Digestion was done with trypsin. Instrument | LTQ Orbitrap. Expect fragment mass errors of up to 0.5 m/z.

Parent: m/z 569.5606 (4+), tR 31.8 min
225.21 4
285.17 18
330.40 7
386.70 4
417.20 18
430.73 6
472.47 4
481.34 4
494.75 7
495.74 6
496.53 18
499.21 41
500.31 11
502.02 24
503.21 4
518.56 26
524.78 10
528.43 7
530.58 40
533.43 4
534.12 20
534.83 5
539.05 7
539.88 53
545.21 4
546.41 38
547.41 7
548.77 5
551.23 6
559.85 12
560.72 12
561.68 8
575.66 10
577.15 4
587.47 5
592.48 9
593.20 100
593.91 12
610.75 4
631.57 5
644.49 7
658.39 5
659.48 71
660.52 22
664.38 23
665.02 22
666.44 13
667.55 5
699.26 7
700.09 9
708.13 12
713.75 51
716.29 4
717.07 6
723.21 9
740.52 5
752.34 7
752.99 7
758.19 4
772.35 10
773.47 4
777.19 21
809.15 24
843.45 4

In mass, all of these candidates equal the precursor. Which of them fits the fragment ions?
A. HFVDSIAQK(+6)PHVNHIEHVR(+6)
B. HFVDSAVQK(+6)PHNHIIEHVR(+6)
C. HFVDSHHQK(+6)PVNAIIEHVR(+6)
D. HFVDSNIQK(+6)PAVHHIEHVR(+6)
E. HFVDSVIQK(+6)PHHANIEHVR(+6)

C.

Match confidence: confident, 99%
Interpreted peaks: 593.20 y15+++, 659.48 y5, 539.88 b14+++, 713.75 y18+++, 499.21 b4, 546.41 y4, 518.56 y13+++, 809.15 b14++, 660.52 y5 13C, 777.19 y13++, 417.20 y3, 285.17 b2, 500.31 b4 13C, 772.35 y6, 723.21 b6, 547.41 y4 13C, 644.49 y11++, 717.07 b12++, 843.45 y7, 773.47 y6 13C